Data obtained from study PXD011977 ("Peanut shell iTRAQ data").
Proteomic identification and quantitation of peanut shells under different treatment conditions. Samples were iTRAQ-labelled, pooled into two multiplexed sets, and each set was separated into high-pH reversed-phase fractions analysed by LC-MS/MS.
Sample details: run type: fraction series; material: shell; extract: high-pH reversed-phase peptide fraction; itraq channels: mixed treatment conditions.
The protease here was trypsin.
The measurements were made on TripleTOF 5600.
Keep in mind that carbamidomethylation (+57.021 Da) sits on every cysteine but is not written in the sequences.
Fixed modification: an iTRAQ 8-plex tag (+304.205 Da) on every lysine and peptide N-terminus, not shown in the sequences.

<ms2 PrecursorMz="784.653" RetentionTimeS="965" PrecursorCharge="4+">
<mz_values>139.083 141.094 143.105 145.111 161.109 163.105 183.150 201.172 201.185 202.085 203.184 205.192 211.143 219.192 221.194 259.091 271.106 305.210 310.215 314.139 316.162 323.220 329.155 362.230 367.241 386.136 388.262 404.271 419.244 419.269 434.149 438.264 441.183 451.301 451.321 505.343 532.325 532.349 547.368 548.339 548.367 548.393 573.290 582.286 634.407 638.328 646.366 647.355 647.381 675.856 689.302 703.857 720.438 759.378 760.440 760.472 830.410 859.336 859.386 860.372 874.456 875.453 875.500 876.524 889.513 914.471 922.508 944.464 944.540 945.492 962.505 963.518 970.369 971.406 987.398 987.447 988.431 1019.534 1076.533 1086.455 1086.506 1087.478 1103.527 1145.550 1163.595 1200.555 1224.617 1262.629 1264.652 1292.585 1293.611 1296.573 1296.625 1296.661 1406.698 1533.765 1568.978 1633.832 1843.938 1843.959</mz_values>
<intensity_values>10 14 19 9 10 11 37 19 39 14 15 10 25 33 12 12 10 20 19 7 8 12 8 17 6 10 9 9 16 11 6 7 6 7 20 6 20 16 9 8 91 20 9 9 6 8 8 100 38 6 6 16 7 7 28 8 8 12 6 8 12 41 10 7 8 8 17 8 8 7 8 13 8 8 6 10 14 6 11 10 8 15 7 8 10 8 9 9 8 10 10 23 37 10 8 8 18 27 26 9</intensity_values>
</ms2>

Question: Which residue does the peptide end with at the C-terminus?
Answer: Lysine (K).

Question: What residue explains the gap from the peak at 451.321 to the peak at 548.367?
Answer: Spacing 97.046 -> proline (P), residue mass 97.053.

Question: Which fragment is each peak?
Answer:
451.321 y1
548.367 y2
876.524 y5
1406.698 y10
703.857 y10²⁺
1633.832 y12
1843.959 y14
922.508 y14²⁺
830.410 y20³⁺
362.230 b1
419.244 b2
532.349 b3
647.355 b4
760.440 b5
962.505 b7
1076.533 b8
1163.595 b9
646.366 y3-NH3
759.378 y11-NH3²⁺
1293.611 y21-H2O²⁺
1145.550 b9-H2O
329.155 internal DRG
438.264 internal PIVQ
305.210 intact tag

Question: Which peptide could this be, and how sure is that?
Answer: GGLDIDSNSEPIVQGQTEDRGDPK
Estimated confidence: very strong, 99%

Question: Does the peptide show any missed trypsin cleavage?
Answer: Uncut after R20; total 1.

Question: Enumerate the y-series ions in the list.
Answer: y1, y2, y5, y10, y12, y14 and y20.